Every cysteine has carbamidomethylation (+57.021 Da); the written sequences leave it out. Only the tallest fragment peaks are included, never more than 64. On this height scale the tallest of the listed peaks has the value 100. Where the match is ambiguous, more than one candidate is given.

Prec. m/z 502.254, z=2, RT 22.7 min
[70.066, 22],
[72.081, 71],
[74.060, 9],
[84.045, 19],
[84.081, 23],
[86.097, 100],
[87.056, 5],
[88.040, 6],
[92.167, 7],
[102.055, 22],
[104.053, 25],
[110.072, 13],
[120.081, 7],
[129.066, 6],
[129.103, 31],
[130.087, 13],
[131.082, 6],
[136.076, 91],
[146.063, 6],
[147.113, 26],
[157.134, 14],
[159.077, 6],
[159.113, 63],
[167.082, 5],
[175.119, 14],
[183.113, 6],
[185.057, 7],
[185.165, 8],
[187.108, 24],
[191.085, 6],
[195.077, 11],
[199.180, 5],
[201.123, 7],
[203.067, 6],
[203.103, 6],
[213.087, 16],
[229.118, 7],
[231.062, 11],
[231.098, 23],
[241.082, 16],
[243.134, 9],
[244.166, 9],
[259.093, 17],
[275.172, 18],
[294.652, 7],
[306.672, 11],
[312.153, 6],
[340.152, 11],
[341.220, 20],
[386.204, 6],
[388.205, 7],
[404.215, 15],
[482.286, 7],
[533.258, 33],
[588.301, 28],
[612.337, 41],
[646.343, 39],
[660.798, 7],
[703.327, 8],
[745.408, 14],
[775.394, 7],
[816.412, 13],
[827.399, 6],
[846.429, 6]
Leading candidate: EEVLEEGAK, probability 99%
Mods: none
Calculated mass: 1002.4870 Da
Cleavages seen: 6 of 8
From protein: Microtubule-associated protein 1A (Map1a, Q9QYR6)
Precursor neutral mass: 1002.493 Da
Fragment annotation: 72.081 = imm. V | 84.045 = imm. E-H2O | 84.081 = imm. K-NH3 | 86.097 = imm. L/I | 102.055 = a1 | 129.103 = y1-H2O | 130.087 = y1-NH3 | 147.113 = y1 | 201.123 = y2-NH3 | 231.098 = a2 | 241.082 = b2-H2O | 259.093 = b2 | 275.172 = y3 | 340.152 = b3-H2O | 386.204 = y4-H2O | 404.215 = y4 | 533.258 = y5 | 646.343 = y6 | 745.408 = y7

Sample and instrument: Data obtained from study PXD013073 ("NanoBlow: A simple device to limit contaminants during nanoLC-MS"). The sample originates from Mus musculus. The sample: material: brain tryptic digest; dose: 100 ng peptide injected. The proteins underwent trypsin digestion. MS instrument: Q Exactive | fragmentation: HCD.